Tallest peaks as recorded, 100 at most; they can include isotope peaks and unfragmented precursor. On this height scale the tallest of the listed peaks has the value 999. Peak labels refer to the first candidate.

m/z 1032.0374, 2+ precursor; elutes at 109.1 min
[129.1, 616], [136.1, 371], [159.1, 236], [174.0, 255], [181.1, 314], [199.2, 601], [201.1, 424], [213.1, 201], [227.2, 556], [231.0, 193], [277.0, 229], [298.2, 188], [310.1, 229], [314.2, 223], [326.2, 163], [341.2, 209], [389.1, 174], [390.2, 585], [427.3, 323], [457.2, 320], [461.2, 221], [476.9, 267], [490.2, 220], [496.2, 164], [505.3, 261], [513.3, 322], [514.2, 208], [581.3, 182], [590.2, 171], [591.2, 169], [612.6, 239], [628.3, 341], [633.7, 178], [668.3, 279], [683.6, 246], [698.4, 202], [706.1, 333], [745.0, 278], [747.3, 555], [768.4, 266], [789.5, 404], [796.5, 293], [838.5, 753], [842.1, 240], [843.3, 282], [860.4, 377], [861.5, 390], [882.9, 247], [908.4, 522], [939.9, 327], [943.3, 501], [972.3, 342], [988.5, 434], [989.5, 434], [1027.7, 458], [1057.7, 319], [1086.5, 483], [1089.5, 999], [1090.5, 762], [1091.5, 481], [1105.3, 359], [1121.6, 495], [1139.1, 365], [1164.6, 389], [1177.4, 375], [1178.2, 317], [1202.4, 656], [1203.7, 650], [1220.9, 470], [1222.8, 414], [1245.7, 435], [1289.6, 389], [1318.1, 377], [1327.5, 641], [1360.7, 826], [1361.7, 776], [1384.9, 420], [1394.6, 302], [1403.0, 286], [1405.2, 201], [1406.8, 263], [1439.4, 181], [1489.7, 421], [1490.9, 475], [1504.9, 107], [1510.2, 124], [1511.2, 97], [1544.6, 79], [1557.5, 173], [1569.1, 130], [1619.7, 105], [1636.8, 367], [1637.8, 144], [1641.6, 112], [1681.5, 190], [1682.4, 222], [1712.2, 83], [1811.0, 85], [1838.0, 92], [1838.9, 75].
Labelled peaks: y3 +SQR at 390.2; y4 +D at 505.3; y6 +LE at 747.3; y7 +I at 860.4; y8 +Q at 988.5; y9 +T at 1089.5; y12 +GTI at 1360.7; y13 +E at 1489.7; y14 +F at 1636.8; b2 +II at 227.2; b3 +A at 298.2; b4 +E at 427.3; b8 at 861.5; b11 +ITQ at 1203.7; y14-17 at 1619.7; a2 at 199.2; b8-18 or y7-17 at 843.3; y9 isotope at 1090.5; y12 isotope at 1361.7; y13 isotope at 1490.9; y14 isotope at 1637.8
Proposed sequence: IIAEFEGTITQILEDSQR, 0.99
Calculated monoisotopic mass: 2062.0582 Da
Mass error: +1.0 ppm

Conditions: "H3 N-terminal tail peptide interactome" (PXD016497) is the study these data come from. Derived from Xenopus laevis. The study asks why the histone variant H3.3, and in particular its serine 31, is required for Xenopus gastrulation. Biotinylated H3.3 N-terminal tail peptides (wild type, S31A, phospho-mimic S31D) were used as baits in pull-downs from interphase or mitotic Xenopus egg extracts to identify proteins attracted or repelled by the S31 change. Sample conditions: material: egg extract; extract: biotinylated H3.3 N-terminal tail peptide pull-down, streptavidin beads. The protease here was trypsin. The mass spectrometer used was Orbitrap Fusion, with HCD as the fragmentation method. The fragment scans are low resolution (about ±0.5 m/z).